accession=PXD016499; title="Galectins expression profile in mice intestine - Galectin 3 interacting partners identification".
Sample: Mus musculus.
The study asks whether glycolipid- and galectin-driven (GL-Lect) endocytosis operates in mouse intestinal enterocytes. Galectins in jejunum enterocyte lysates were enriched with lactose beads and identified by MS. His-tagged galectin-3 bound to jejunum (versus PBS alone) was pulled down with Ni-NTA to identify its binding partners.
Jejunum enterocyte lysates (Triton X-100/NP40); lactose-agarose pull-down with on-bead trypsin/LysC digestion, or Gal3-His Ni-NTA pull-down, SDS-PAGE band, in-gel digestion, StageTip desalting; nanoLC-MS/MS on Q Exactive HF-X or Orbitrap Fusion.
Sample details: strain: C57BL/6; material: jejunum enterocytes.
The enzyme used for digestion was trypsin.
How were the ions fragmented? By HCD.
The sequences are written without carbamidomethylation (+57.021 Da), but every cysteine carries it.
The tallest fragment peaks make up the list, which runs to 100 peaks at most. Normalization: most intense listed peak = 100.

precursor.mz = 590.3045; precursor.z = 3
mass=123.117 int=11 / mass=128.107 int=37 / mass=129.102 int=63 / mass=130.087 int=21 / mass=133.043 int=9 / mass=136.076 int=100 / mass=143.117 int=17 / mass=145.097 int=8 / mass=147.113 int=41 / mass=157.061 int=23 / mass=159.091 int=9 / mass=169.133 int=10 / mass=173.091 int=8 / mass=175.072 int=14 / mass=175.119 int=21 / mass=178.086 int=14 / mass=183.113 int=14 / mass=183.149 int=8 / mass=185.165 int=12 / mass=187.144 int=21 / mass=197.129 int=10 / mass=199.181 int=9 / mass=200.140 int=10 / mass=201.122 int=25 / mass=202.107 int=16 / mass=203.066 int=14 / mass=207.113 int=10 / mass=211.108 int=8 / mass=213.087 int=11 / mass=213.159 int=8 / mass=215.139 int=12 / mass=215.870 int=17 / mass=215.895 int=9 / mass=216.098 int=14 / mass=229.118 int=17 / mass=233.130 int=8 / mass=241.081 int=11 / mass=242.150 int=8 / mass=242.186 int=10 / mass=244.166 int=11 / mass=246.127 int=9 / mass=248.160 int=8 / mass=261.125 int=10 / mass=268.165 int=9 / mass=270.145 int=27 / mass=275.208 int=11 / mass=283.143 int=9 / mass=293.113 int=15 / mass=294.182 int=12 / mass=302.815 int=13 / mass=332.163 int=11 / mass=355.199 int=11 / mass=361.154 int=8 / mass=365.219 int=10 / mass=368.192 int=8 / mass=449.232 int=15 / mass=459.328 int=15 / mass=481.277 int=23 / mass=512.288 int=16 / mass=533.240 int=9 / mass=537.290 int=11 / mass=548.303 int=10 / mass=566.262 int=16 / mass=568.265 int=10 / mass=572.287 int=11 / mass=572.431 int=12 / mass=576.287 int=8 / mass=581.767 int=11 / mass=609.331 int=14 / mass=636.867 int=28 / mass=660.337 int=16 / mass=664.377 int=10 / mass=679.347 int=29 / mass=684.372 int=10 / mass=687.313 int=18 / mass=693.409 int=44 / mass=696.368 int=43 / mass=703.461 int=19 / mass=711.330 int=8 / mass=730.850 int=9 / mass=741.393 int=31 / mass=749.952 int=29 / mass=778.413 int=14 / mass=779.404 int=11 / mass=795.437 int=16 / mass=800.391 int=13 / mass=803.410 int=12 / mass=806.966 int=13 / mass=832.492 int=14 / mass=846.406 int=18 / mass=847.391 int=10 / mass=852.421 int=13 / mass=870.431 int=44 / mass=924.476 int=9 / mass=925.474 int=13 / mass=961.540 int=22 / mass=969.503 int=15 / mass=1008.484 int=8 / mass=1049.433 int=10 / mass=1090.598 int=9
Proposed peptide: ATCISPGLVETQFAFK, 0.99
Modified residues: only the fixed ones | Formula: C80H125N19O24S | Monoisotopic mass: 1767.8866 Da | Precursor mass error: +2.9 ppm | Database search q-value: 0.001 | Source protein: Dehydrogenase/reductase SDR family member 11 (Dhrs11, Q3U0B3) | Residues: 193-208 | Species: Mus musculus | Neutral mass: 1767.892 Da | Stretches of unproven order: A1-T2, C3-S5, P6-G7, T11-Q12
Labelled peaks:
| m/z | ion |
|---|---|
| 129.102 | y1-H2O |
| 130.087 | y1-NH3 |
| 133.043 | imm C(cam) |
| 145.097 | a2 |
| 147.113 | y1 |
| 173.091 | b2 |
| 183.113 | y3(2+) |
| 294.182 | y2 |
| 365.219 | y3 |
| 512.288 | y4 |
| 533.240 | b5 |
| 687.313 | b7 |
| 741.393 | y6 |
| 800.391 | b8 |
| 852.421 | y7-H2O |
| 870.431 | y7 |
| 969.503 | y8 |